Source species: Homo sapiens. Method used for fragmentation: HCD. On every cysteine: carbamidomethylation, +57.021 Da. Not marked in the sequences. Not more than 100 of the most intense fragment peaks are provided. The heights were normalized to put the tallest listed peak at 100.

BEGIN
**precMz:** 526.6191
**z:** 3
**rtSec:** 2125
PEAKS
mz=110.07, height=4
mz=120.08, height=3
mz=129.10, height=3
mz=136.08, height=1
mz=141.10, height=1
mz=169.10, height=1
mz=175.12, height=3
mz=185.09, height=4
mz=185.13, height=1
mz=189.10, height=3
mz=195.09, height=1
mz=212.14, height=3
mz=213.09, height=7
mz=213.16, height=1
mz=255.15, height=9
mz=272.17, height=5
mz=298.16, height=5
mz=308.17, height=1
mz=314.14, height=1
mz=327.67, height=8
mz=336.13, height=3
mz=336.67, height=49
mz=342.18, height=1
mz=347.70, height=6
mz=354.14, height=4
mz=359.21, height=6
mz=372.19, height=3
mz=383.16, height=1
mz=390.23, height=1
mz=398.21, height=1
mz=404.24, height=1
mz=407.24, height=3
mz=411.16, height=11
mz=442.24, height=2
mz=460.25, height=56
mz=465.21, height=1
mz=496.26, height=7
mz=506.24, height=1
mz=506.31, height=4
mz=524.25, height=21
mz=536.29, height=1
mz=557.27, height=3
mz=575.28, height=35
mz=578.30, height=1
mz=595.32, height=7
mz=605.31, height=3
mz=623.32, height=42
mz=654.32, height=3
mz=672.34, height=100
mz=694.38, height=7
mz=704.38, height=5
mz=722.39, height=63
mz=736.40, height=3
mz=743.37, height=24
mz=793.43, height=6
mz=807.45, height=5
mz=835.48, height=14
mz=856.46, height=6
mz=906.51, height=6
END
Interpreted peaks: 175.12 y1 +R, 272.17 y2 +P, 359.21 y3 +S, 460.25 y4 +T, 575.28 y5 +D, 672.34 y6 +P, 336.67 y6(2+), 743.37 y7 +A, 372.19 y7(2+), 856.46 y8 +I, 354.14 b3 +SEH, 411.16 b4 +G, 524.25 b5 +L, 623.32 b6 +V, 722.39 b7 +V, 835.48 b8 +I, 906.51 b9 +A, 255.15 y2-NH3, 342.18 y3-NH3, 442.24 y4-H2O, 557.27 y5-H2O, 654.32 y6-H2O, 327.67 y6-H2O(2+), 336.13 b3-H2O, 506.24 b5-H2O, 605.31 b6-H2O, 704.38 b7-H2O, 496.26 a5, 595.32 a6, 141.10 internal AP-CO, 169.10 internal AP, 185.09 internal SP, 185.13 internal IA, 195.09 internal HG, 213.09 internal PD, 213.16 internal LV, 308.17 internal HGL, 314.14 internal PDT, 407.24 internal HGLV, 110.07 imm H
Suggested sequence: SEHGLVVIAPDTSPR - very high
Modifications: none | Bonds covered: 12 of 14 | Protein match: S-formylglutathione hydrolase (ESD, P10768) | Location: 72-86 | Order not fixed by the main ion series: S1-H3